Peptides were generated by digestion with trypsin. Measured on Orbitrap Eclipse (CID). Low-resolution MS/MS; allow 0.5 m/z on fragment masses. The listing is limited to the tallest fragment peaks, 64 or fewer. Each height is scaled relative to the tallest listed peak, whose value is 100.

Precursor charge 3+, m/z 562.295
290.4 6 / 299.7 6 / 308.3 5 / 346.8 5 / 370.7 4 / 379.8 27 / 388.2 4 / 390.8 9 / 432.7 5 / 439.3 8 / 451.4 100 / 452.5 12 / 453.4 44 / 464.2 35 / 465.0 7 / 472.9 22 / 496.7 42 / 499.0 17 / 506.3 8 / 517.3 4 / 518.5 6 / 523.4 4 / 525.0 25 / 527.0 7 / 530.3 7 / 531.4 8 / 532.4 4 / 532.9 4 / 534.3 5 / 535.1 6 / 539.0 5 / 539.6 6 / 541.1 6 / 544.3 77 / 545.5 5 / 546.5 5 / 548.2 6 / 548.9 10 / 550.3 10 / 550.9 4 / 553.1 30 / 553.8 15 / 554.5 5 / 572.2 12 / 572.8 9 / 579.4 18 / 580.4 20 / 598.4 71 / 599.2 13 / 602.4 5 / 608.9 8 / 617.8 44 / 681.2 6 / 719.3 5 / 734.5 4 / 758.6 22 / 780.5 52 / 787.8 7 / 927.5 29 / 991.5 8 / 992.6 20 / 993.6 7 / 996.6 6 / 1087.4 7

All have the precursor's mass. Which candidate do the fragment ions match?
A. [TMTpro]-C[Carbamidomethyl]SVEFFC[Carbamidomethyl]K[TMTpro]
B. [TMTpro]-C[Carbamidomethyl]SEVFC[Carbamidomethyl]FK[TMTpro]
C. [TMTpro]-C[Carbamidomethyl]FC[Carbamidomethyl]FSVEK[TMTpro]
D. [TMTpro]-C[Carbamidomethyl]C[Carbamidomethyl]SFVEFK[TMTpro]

B
Compare the matched b and y ions: 8 for A, 11 for B, 4 for C and 6 for D.

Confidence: 0.99
Peak assignments:
ion	m/z
y1	451.4
b6^2	544.3
y2	598.4
b4	780.5
b7^2	617.8
y4^2	453.4
b5^2	464.2
b5	927.5
y3^2	379.8
y3	758.6
y2-H2O	580.4
y1 M+1	452.5
b4^2	390.8
b7-H2O^2	608.9
b2-H2O	534.3